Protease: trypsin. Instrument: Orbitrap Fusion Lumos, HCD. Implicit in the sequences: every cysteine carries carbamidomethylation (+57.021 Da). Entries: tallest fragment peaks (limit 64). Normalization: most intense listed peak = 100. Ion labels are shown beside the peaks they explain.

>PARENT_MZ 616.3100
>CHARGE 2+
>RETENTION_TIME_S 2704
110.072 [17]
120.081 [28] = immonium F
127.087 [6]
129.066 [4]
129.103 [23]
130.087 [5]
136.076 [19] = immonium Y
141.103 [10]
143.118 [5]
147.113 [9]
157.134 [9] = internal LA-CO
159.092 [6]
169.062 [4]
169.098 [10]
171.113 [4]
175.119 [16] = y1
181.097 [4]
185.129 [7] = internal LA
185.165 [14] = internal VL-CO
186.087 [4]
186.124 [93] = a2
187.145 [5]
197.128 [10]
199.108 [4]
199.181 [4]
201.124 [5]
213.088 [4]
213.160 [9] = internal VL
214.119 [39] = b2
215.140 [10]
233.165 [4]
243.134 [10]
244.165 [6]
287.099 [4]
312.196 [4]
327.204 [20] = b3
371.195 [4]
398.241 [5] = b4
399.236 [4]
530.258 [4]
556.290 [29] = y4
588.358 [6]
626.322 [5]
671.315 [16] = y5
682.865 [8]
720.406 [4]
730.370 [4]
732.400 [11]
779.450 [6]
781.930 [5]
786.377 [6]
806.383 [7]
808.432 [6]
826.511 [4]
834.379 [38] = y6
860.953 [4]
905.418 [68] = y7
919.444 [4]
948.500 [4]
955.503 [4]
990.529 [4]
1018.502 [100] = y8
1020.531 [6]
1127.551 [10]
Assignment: NVLAYDAFYR [99%]
Elemental formula: C58H82N14O16
Precursor mass error: +1.7 ppm
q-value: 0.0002
Residues whose order the peaks leave open: N1-V2, A7-Y9